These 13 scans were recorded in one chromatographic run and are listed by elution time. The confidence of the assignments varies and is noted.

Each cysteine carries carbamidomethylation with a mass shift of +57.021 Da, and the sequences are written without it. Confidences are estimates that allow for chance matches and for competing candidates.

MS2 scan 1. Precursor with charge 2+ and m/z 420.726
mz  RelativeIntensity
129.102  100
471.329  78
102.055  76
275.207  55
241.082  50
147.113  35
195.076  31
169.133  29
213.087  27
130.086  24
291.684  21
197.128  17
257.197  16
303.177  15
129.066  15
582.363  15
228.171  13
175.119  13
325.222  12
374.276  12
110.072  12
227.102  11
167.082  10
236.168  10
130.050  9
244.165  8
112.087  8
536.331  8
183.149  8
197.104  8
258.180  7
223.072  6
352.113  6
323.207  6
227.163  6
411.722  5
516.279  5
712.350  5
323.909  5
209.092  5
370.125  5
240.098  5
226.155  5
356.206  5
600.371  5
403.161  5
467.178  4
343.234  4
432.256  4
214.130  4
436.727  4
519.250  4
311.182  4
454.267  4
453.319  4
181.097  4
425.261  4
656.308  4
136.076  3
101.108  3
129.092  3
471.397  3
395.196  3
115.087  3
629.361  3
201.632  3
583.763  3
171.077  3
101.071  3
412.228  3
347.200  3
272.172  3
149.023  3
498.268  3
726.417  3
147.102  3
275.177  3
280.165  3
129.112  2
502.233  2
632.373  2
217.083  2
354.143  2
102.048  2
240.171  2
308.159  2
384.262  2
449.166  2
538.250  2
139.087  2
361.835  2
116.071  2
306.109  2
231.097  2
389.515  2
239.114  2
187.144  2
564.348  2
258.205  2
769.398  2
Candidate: EEE[-18.0106]PVKK
How sure: 65%
Lower-ranked matches: EE[-18.0106]EPVKK - 25%; something else - 10%
The doubt is over which residue is modified.
What each peak is, assuming the first: y1-H2O = 129.102 | y4 = 471.329 | a1 = 102.055 | y2 = 275.207 | b2-H2O = 241.082 | y1 = 147.113 | internal-PV-CO = 169.133 | y1-NH3 = 130.086 | y5++ = 291.684 | internal-PV = 197.128 | y2-H2O = 257.197 | y5 = 582.363 | internal-VK = 228.171 | internal-PVK = 325.222 | y3 = 374.276 | y4++ = 236.168 | y2-NH3 = 258.180 | b3-H2O = 352.113 | precursor-H2O++ = 411.722 | internal-E[-18.0106]P = 209.092 | b3 = 370.125 | y6++ = 356.206 | b4 = 467.178 | y4-H2O = 453.319 | internal-E[-18.0106]P-CO = 181.097 | K immonium = 101.108 | y6-H2O++ = 347.200 | internal-E[-18.0106]PV = 308.159 | b4-H2O = 449.166 | a2 = 231.097 | y5-H2O = 564.348

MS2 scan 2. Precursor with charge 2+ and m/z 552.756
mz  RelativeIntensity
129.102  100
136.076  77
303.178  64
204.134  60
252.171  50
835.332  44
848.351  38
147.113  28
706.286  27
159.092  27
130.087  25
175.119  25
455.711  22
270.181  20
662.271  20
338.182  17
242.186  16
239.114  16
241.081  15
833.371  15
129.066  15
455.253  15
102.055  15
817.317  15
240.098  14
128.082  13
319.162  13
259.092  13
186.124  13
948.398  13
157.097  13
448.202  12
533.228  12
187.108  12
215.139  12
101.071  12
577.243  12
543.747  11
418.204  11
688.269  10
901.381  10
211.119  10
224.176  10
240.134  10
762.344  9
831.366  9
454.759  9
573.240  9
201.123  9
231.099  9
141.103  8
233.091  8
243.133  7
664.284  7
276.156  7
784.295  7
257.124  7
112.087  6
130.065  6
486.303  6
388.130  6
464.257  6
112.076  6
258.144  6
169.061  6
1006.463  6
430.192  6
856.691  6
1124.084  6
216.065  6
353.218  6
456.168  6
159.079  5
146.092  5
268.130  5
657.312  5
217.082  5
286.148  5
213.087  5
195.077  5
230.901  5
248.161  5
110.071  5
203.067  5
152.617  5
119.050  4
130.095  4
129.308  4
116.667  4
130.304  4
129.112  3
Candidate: [+27.9949]-KLEEEEDGK
How sure: 85%
Lower-ranked matches: something else - 15%
What each peak is: a1 = 129.102 | y2 = 204.134 | b2-H2O = 252.171 | y7 = 835.332 | y1 = 147.113 | y6 = 706.286 | y1-NH3 = 130.087 | b2 = 270.181 | a2 = 242.186 | E immonium = 102.055 | y7-H2O = 817.317 | y3 = 319.162 | y2-H2O = 186.124 | y8 = 948.398 | b1 = 157.097 | y4 = 448.202 | y2-NH3 = 187.108 | y5 = 577.243 | precursor-H2O++ = 543.747 | y6-H2O = 688.269 | b7 = 901.381 | y4-H2O = 430.192 | b5 = 657.312

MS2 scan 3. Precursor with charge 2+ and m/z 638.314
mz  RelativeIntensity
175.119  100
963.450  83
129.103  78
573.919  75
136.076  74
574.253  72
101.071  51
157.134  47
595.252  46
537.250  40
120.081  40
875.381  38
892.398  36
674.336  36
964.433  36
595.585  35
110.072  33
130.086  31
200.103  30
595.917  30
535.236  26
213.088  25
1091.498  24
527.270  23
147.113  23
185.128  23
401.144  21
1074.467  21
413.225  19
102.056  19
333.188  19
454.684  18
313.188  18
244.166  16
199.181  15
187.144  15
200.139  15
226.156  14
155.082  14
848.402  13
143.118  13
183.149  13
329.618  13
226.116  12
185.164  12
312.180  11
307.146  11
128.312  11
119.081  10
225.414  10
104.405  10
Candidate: LAQAW[+31.9898]FNTHR
How sure: 90%
What each peak is: y1 = 175.119 | y7 = 963.450 | Q immonium = 101.071 | a2 = 157.134 | y8-H2O++ = 537.250 | F immonium = 120.081 | y6-NH3 = 875.381 | y6 = 892.398 | y5 = 674.336 | H immonium = 110.072 | y8 = 1091.498 | y4 = 527.270 | b2 = 185.128 | y8-NH3 = 1074.467 | y3 = 413.225 | b3 = 313.188 | y2 = 312.180

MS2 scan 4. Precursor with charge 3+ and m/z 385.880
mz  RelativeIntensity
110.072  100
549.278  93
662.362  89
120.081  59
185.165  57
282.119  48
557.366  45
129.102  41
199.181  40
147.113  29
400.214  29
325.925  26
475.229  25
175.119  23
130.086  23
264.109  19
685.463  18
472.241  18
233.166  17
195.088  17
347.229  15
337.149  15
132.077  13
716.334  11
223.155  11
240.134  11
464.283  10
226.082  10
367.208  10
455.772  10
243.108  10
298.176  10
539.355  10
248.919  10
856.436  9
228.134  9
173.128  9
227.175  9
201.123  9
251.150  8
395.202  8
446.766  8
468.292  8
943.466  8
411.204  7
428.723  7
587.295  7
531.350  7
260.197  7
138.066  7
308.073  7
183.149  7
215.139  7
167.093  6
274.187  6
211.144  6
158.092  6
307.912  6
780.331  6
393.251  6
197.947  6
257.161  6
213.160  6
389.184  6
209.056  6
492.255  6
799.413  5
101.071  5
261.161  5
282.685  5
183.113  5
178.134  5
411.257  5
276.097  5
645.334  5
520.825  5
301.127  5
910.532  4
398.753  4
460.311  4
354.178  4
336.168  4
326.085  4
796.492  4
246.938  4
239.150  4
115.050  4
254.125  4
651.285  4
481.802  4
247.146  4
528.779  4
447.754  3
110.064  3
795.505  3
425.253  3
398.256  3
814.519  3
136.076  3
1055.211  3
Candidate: VISGHLGW[+31.9898]VR
How sure: 90%
What each peak is: H immonium = 110.072 | y4 = 549.278 | y5 = 662.362 | a2 = 185.165 | internal-SGH = 282.119 | y6++ = 400.214 | y3-NH3 = 475.229 | y1 = 175.119 | internal-SGH-H2O = 264.109 | y8++ = 472.241 | y7 = 856.436 | internal-ISGH = 395.202 | y8 = 943.466 | y7++ = 428.723 | y2 = 274.187 | y1-NH3 = 158.092 | y2-NH3 = 257.161 | b2 = 213.160 | internal-LGW[+31.9898] = 389.184 | y3 = 492.255 | y6 = 799.413 | y5-NH3 = 645.334 | y9++ = 528.779

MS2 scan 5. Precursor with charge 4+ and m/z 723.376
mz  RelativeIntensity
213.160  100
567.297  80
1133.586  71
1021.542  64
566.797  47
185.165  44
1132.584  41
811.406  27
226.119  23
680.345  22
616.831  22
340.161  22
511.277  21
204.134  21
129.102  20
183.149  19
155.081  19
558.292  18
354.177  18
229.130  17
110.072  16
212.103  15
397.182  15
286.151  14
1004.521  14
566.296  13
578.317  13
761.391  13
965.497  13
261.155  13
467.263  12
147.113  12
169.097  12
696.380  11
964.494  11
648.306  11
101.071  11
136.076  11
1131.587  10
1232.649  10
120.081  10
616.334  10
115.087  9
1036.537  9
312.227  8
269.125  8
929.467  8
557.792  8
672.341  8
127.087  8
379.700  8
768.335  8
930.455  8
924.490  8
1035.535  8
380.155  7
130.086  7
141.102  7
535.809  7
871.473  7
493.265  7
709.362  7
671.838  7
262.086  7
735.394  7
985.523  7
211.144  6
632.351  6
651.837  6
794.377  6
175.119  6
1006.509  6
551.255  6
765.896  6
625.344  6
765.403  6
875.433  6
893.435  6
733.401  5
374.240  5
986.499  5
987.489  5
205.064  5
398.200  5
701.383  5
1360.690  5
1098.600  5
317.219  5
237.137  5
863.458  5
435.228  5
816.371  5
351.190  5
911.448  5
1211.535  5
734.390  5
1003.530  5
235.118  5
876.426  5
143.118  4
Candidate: PQQLPHGLGGIGM[+15.9949]GLGPGGQPIDANHLNK with an M+1 precursor
How sure: 90%
What each peak is: y10-NH3++ isotope = 567.297 | y10-NH3 isotope = 1133.586 | y9 = 1021.542 | y10-NH3++ = 566.797 | y10-NH3 = 1132.584 | y7 = 811.406 | b2 = 226.119 | b14++ = 680.345 | internal-PGGQ = 340.161 | y9++ = 511.277 | y1-H2O = 129.102 | b3 = 354.177 | H immonium = 110.072 | internal-GPG = 212.103 | y9-NH3 = 1004.521 | y10-H2O++ = 566.296 | b12++ = 578.317 | y2 = 261.155 | b4 = 467.263 | y1 = 147.113 | y6 = 696.380 | internal-PIDANH = 648.306 | Q immonium = 101.071 | y10-H2O = 1131.587 | internal-GPGG = 269.125 | y13-NH3++ = 672.341 | b7++ = 379.700 | y8 = 924.490 | y1-NH3 = 130.086 | b8 = 871.473 | b10++ = 493.265 | y14++ = 709.362 | b14-NH3++ = 671.838 | internal-GM[+15.9949]G = 262.086 | b10 = 985.523 | b13++ = 651.837 | y7-NH3 = 794.377 | y5 = 625.344 | b16++ = 765.403 | y3 = 374.240 | y13 = 1360.690 | b11 = 1098.600 | b6++ = 351.190 | y9-H2O = 1003.530

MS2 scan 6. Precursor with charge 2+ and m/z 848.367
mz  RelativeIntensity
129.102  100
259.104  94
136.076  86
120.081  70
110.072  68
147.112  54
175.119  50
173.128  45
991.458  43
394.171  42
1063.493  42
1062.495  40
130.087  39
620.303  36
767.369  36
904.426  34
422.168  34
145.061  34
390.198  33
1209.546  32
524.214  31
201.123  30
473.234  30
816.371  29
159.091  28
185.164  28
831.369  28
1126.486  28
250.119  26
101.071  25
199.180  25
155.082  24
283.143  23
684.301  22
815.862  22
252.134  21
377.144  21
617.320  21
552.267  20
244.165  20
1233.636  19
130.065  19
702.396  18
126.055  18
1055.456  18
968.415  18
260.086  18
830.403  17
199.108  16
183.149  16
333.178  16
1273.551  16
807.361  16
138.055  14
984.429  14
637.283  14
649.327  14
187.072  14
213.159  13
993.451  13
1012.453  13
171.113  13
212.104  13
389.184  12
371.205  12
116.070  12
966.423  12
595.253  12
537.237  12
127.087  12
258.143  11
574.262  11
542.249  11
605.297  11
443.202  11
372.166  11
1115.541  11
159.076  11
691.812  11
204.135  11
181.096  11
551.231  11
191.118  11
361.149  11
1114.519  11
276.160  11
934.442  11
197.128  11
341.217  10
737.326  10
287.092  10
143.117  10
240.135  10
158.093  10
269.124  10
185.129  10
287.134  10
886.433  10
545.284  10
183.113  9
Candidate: SGNYFASHFFM[+15.9949]GGEK with an M+1 precursor
How sure: 99%
What each peak is: y1-H2O = 129.102 | b3 = 259.104 | Y immonium = 136.076 | F immonium = 120.081 | H immonium = 110.072 | y1 = 147.112 | y9-CH4SO = 991.458 | a4 = 394.171 | y10-CH4SO isotope = 1063.493 | y10-CH4SO = 1062.495 | y1-NH3 = 130.087 | y6-CH4SO = 620.303 | y7-CH4SO = 767.369 | y8-CH4SO = 904.426 | b4 = 422.168 | b2 = 145.061 | y4 = 390.198 | y5-CH4SO = 473.234 | y7 = 831.369 | y10 = 1126.486 | y6 = 684.301 | precursor-CH4SO++ = 815.862 | y9 = 1055.456 | y8 = 968.415 | y3 = 333.178 | y11 = 1273.551 | y11++ = 637.283 | y5 = 537.237 | y2-H2O = 258.143 | internal-FASH = 443.202 | internal-SHF = 372.166 | b5-H2O = 551.231 | y2 = 276.160

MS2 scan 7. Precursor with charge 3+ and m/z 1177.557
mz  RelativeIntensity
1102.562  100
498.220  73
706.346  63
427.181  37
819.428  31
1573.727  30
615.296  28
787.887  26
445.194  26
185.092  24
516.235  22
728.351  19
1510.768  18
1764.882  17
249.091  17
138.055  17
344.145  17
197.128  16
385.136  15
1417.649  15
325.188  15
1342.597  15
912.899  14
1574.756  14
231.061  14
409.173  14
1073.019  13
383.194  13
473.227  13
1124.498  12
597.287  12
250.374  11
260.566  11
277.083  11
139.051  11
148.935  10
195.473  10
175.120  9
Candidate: DDLTAVQGTTPYTHSNPGTPIN[+0.9840]M[+15.9949]PWLGSTQTGR
How sure: 85%
Lower-ranked matches: something else - 15%
What each peak is: y10 = 1102.562 | b5-H2O = 498.220 | y7 = 706.346 | b4-H2O = 427.181 | y8 = 819.428 | b6 = 615.296 | y14++ = 787.887 | b4 = 445.194 | b5 = 516.235 | y14-CH4SO = 1510.768 | b3 = 344.145 | y14 = 1574.756 | b2 = 231.061 | b6-H2O = 597.287 | y1 = 175.120

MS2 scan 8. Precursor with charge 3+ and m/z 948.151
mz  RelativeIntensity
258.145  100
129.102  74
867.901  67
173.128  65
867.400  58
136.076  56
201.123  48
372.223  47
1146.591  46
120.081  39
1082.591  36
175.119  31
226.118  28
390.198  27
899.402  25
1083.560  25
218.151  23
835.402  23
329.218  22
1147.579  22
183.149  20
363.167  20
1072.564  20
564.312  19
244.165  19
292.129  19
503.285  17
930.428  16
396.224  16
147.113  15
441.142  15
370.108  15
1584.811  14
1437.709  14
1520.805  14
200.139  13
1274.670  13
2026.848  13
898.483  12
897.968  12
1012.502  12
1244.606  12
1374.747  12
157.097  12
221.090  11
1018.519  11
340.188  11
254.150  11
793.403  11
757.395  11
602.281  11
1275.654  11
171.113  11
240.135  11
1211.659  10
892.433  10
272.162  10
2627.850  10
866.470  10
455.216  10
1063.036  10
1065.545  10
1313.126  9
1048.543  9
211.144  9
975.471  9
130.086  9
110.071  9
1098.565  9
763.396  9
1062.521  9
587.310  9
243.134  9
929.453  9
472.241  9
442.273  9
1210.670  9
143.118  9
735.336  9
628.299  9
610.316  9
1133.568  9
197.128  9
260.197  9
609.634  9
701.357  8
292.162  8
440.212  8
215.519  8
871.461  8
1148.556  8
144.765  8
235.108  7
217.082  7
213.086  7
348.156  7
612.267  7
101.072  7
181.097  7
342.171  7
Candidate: SLGVGYAAVDN[+0.9840]PIFYKPNTAM[+15.9949]LLGDAK
How sure: 55%
Lower-ranked matches: SLGVGYAAVDNPIFYKPNTAM[+15.9949]LLGDAK with an M+1 precursor - 25%; something else - 20%
Deamidation and a 13C precursor both add about 1 Da.
What each peak is, assuming the first: b3 = 258.145 | y1-H2O = 129.102 | a2 = 173.128 | Y immonium = 136.076 | b2 = 201.123 | y11 = 1146.591 | F immonium = 120.081 | y4 = 390.198 | y2 = 218.151 | internal-GYAA = 363.167 | internal-GYA = 292.129 | y5 = 503.285 | b5-H2O = 396.224 | y1 = 147.113 | y14 = 1584.811 | y14-CH4SO = 1520.805 | y2-H2O = 200.139 | y12 = 1274.670 | y16++ = 897.968 | b3-H2O = 240.135 | b25++ = 1313.126 | y1-NH3 = 130.086 | y7 = 763.396 | y19++ = 1062.521 | y12-CH4SO = 1210.670 | y21++ = 1133.568 | b8-H2O = 701.357

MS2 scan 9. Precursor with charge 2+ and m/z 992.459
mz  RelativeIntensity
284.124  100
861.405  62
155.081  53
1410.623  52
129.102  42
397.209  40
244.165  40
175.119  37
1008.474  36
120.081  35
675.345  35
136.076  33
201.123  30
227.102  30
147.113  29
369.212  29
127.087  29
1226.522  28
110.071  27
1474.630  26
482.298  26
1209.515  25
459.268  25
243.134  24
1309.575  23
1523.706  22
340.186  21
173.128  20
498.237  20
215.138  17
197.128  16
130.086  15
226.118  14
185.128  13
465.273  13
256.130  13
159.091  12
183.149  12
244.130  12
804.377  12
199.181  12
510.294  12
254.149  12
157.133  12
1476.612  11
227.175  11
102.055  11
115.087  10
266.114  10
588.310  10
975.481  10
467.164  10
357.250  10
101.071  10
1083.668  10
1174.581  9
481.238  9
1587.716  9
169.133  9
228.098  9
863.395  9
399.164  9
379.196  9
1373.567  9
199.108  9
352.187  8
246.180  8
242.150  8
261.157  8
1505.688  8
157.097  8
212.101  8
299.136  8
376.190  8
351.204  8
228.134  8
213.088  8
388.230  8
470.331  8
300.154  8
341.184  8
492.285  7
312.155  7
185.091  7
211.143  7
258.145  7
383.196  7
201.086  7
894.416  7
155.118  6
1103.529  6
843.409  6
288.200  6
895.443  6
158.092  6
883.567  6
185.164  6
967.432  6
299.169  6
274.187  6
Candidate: GPELLTM[+15.9949]W[+31.9898]FGESEANVR
How sure: 90%
What each peak is: b3 = 284.124 | y8 = 861.405 | b2 = 155.081 | y12-CH4SO = 1410.623 | b4 = 397.209 | y1 = 175.119 | y9 = 1008.474 | F immonium = 120.081 | y6 = 675.345 | internal-PE = 227.102 | a4 = 369.212 | a2 = 127.087 | y12 = 1474.630 | a5 = 482.298 | y10-NH3 = 1209.515 | y4 = 459.268 | internal-EL = 243.134 | b11 = 1309.575 | y13-CH4SO = 1523.706 | internal-PEL = 340.186 | internal-LT = 215.138 | internal-LT-H2O = 197.128 | a3 = 256.130 | W immonium = 159.091 | y7 = 804.377 | internal-LL-CO = 199.181 | b5 = 510.294 | internal-LL = 227.175 | E immonium = 102.055 | b3-H2O = 266.114 | y5 = 588.310 | y13 = 1587.716 | b4-H2O = 379.196 | y11 = 1373.567 | internal-PE-CO = 199.108 | y3 = 388.230 | b5-H2O = 492.285 | internal-EA = 201.086 | y1-NH3 = 158.092 | y2 = 274.187

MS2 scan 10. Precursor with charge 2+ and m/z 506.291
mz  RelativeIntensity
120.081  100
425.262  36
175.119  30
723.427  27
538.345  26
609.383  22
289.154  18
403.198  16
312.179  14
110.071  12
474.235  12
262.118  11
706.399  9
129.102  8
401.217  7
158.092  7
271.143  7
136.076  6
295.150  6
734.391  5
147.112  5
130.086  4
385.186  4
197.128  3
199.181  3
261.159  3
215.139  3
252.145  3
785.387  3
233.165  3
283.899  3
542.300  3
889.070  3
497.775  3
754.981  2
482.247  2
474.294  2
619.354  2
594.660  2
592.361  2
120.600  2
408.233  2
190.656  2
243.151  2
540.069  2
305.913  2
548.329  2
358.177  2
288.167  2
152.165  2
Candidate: [+27.9949]-LFNAIIHR
How sure: 90%
What each peak is: F immonium = 120.081 | y3 = 425.262 | y1 = 175.119 | y6 = 723.427 | y4 = 538.345 | y5 = 609.383 | b2 = 289.154 | b3 = 403.198 | y2 = 312.179 | H immonium = 110.071 | b4 = 474.235 | internal-FN = 262.118 | y6-NH3 = 706.399 | y1-NH3 = 158.092 | b2-H2O = 271.143 | y2-NH3 = 295.150 | b3-H2O = 385.186 | a2 = 261.159 | precursor-NH3++ = 497.775 | y5-NH3 = 592.361 | y3-NH3 = 408.233

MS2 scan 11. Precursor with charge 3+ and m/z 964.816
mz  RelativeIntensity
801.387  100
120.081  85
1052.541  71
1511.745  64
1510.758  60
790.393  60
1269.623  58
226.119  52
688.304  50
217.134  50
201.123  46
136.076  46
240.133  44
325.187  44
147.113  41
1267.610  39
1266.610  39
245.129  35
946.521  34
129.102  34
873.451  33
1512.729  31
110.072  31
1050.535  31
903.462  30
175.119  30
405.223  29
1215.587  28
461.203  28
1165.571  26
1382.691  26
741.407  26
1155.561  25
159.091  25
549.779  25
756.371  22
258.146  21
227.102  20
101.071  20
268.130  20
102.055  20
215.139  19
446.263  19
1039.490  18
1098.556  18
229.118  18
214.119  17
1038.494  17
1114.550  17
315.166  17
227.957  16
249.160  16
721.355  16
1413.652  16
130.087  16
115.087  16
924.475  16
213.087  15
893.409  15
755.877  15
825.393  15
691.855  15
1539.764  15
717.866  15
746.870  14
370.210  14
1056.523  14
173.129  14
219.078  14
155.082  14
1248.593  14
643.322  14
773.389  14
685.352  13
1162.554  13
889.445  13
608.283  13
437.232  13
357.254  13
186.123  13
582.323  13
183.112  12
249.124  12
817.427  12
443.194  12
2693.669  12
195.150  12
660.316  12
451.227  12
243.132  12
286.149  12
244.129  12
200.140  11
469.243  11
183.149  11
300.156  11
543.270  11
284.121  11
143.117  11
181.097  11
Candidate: D[-18.0106]GIEPGHIPGTVNIPFTDFLSQEGLEK
How sure: 85%
Lower-ranked matches: something else - 15%
What each peak is: b8 = 801.387 | F immonium = 120.081 | y13 = 1510.758 | y7 = 790.393 | b13 = 1269.623 | b7 = 688.304 | a3 = 240.133 | internal-NIP = 325.187 | y1 = 147.113 | y11 isotope = 1267.610 | y11 = 1266.610 | y1-H2O = 129.102 | H immonium = 110.072 | y9 = 1050.535 | y8 = 903.462 | internal-PGHI = 405.223 | b23-NH3++ = 1215.587 | internal-PFTD = 461.203 | y10 = 1165.571 | b14 = 1382.691 | b12 = 1155.561 | y2-H2O = 258.146 | Q immonium = 101.071 | b3 = 268.130 | E immonium = 102.055 | y4 = 446.263 | b11-H2O isotope = 1039.490 | b11-H2O = 1038.494 | internal-TVN = 315.166 | internal-PFTDFL = 721.355 | y1-NH3 = 130.087 | y13++ = 755.877 | b14++ = 691.855 | y13-H2O++ = 746.870 | b11 = 1056.523 | y11-H2O = 1248.593 | a8 = 773.389 | y6-H2O = 685.352 | internal-PGTVNI = 582.323 | internal-PGTVN = 469.243 | internal-GIE = 300.156 | internal-EPG = 284.121

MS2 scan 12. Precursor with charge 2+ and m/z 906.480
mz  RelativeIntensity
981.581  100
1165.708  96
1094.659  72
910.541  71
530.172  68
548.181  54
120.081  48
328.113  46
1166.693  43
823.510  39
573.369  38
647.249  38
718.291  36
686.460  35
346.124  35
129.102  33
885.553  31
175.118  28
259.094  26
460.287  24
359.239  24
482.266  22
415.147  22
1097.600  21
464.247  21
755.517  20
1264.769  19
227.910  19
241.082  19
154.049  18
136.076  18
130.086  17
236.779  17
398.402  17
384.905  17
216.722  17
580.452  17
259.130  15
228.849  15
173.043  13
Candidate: [+27.9949]-ETSSDVALASHILTALR
How sure: 90%
What each peak is: y9 = 981.581 | y11 = 1165.708 | y10 = 1094.659 | y8 = 910.541 | b5-H2O = 530.172 | b5 = 548.181 | b3-H2O = 328.113 | y7 = 823.510 | y5 = 573.369 | b6 = 647.249 | b7 = 718.291 | y6 = 686.460 | b3 = 346.124 | y1 = 175.118 | b2 = 259.094 | y4 = 460.287 | y3 = 359.239 | b4-H2O = 415.147 | y12 = 1264.769 | b2-H2O = 241.082

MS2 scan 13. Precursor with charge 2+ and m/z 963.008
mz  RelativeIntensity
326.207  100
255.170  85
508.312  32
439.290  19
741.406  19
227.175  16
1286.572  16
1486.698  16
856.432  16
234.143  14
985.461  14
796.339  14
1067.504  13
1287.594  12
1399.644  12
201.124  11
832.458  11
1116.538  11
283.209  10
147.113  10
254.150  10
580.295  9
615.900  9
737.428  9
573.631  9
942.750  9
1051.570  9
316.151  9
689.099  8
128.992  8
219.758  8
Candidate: [+27.9949]-LIALSIDSVEDHLAWSK
How sure: 90%
What each peak is: b3 = 326.207 | b2 = 255.170 | b5-H2O = 508.312 | b4 = 439.290 | y6 = 741.406 | a2 = 227.175 | y13 = 1486.698 | y7 = 856.432 | y2 = 234.143 | y8 = 985.461 | y9-NH3 = 1067.504 | internal-LS = 201.124 | y1 = 147.113 | b10-H2O = 1051.570 | internal-SID = 316.151

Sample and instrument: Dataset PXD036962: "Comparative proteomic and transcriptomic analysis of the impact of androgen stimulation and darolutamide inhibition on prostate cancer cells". The sample analysed here came from Homo sapiens. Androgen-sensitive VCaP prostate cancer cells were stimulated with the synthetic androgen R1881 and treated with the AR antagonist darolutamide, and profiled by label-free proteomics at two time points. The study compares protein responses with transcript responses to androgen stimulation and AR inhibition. Conditions of this sample: strain: VCaP; material: prostate cancer cell line. The digest was prepared with trypsin. Acquired on Q Exactive Plus with HCD.